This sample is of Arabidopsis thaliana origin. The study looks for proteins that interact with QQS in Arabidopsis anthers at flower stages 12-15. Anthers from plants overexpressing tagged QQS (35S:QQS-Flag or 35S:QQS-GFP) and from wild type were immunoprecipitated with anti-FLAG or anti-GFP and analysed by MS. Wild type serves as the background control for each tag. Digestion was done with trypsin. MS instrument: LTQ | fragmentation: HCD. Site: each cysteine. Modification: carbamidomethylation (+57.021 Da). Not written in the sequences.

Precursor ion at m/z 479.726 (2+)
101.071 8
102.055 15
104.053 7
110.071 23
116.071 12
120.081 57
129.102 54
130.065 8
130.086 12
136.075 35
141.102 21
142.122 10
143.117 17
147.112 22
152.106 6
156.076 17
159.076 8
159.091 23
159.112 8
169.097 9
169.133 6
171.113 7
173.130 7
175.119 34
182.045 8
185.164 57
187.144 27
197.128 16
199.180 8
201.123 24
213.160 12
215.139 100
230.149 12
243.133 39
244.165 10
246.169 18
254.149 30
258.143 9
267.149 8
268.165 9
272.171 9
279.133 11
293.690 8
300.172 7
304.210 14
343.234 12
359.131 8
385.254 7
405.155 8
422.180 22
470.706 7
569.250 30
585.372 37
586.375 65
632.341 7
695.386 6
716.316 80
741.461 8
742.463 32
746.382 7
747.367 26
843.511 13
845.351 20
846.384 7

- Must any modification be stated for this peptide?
  No, nothing to report.

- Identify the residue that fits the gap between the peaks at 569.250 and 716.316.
  Gap: 147.066 | Match: phenylalanine (F) | Residue mass: 147.068

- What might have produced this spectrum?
  1. LEFFCSR (0.98)

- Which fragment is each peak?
  175.12: y1 +R, 422.18: y3 +CS, 569.25: y4 +F, 716.32: y5 +F, 845.35: y6 +E, 243.13: b2 +LE, 405.16: y3-17, 215.14: a2, 102.06: E immonium, 120.08: F immonium

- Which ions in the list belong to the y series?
  y1, y3, y4, y5 and y6.

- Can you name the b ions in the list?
  b2.

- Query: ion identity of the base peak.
  m/z 215.139 is a2: the first 2 residues (LE), charge 1+, minus CO.

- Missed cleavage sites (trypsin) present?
  There are none.